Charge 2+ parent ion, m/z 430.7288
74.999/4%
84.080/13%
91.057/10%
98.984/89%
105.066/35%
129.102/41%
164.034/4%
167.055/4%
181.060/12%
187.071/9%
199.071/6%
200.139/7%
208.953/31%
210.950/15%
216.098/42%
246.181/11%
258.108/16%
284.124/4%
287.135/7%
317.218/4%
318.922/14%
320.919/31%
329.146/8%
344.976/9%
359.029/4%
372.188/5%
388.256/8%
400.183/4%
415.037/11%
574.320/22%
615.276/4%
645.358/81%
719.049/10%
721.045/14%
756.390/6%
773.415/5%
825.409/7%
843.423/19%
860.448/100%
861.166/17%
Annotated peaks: 246.181 y2 +KV; 317.218 y3 +A; 388.256 y4 +A; 574.320 y6 +GE; 645.358 y7 +A; 773.415 y8 +Q; 216.098 b2 +SQ; 287.135 b3 +A; 615.276 b7; 372.188 b8++ +K; 756.390 y8-NH3; 199.071 b2-NH3; 860.448 precursor; 258.108 AGE internal; 329.146 AGEA internal; 84.080 imm. K-NH3
Shortlist: {"SQAGEAAKV": "99%"}
Chemical formula: C35H61N11O14
Cleavages seen: 7 of 8
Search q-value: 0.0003
Observed mass: 859.443 Da

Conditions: Species of origin: Homo sapiens. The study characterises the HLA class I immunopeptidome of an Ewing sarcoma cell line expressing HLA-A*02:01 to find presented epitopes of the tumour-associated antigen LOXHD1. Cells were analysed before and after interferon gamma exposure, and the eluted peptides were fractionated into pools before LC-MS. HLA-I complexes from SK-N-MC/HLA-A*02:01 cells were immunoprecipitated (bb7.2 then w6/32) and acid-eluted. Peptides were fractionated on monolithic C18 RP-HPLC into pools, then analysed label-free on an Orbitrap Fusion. Conditions of this sample: run type: fraction series; strain: SK-N-MC expressing HLA-A*02:01; material: cells; health: Ewing sarcoma; treatment: untreated; extract: HLA class I peptides (bb7.2 immunoprecipitation); fraction: 7. Keep in mind that nobody digested this sample with a protease before measuring it. Acquired on Orbitrap Fusion.